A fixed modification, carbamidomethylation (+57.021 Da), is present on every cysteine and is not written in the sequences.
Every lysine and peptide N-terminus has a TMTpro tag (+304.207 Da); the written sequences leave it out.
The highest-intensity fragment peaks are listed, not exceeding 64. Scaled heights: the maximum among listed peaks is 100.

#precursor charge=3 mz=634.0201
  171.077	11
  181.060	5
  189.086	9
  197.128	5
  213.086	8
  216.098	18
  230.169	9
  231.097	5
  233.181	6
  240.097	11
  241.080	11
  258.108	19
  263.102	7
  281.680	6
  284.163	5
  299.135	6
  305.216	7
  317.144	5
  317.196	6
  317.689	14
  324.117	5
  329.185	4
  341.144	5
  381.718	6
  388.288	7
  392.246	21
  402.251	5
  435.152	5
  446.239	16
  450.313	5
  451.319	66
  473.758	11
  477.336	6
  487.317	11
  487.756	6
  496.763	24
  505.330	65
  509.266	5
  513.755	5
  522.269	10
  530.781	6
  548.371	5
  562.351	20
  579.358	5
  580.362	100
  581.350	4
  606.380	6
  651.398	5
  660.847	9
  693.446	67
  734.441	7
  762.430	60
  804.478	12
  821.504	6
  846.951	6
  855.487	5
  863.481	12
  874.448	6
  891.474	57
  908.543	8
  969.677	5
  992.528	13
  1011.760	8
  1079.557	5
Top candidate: SLEQETSQLEK (near certain)
Elemental formula: C69[13C]14H140N16[15N]4O29; Monoisotopic mass: 1899.0446 Da; Precursor error: -3.2 ppm; Matched intensity: 72%; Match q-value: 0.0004; Protein match: Girdin (CCDC88A, Q3V6T2); Position in protein: 819-829; Protein's organism: Homo sapiens
Annotation: y1 451.319, y2 580.362, y3 693.446, y4 821.504, y5 908.543, b1 392.246, b2 505.330, b4 762.430, b5 891.474, b6 992.528, b7 1079.557, y2-H2O 562.351, y2-H2O++ 281.680, y4-NH3 804.478, y4-H2O++ 402.251, b2-H2O 487.317, b5-NH3 874.448, a2 477.336, a3 606.380, a5 863.481, int TS-H2O 171.077, int TS 189.086, int ET-H2O 213.086, int SQ 216.098, int ET 231.097, int EQ-H2O 240.097, int EQ 258.108, int TSQ-H2O 299.135, int TSQ 317.144, cleaved tag 305.216

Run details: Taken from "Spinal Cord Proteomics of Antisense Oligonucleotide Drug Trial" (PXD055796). The sample originates from Homo sapiens. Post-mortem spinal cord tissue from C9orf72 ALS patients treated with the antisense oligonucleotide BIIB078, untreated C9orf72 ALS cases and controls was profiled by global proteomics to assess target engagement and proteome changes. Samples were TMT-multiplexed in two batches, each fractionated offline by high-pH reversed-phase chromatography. Experimental condition: run type: fraction series; material: spinal cord tissue; extract: high-pH reversed-phase peptide fraction; fraction: 56. The proteins had been digested by trypsin. Mass spectrometer: Orbitrap Astral. Fragmentation method: HCD.